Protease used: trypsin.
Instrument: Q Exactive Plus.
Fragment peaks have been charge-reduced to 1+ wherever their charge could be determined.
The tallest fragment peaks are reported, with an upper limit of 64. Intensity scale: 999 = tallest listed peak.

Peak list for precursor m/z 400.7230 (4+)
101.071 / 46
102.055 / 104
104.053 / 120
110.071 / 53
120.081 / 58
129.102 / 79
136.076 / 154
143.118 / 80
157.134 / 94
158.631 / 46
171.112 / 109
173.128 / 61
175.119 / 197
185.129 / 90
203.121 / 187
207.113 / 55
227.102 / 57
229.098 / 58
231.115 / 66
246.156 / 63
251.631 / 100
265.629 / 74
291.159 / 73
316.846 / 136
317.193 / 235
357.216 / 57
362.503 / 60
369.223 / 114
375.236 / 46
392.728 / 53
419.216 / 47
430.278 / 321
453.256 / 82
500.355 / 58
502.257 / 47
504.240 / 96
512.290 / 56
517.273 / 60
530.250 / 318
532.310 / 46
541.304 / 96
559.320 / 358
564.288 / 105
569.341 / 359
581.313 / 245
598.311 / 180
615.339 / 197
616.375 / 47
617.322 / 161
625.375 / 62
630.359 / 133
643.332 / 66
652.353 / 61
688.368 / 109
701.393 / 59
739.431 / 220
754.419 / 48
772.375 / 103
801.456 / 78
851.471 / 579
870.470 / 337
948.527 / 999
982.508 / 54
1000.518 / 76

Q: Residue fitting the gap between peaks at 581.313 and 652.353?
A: gap=71.040; residue=alanine (A); residue mass=71.037

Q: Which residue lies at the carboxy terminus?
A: R, arginine.

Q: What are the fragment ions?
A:
101.071 a1
102.055 imm E
110.071 imm H
175.119 y1
291.159 b6²⁺
316.846 y8³⁺
375.236 y3
453.256 b4
512.290 y4
564.288 b6-NH3
581.313 b6
625.375 y5
652.353 b7
754.419 y6
851.471 y7
948.527 y8

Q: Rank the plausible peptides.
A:
* QRPAAGAPPELHSLR - confident

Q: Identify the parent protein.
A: Protein Hook homolog 2 (HOOK2, Q96ED9), residues 618 to 632.

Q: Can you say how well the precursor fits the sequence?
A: Expected m/z 400.7233; deviation -0.8 ppm.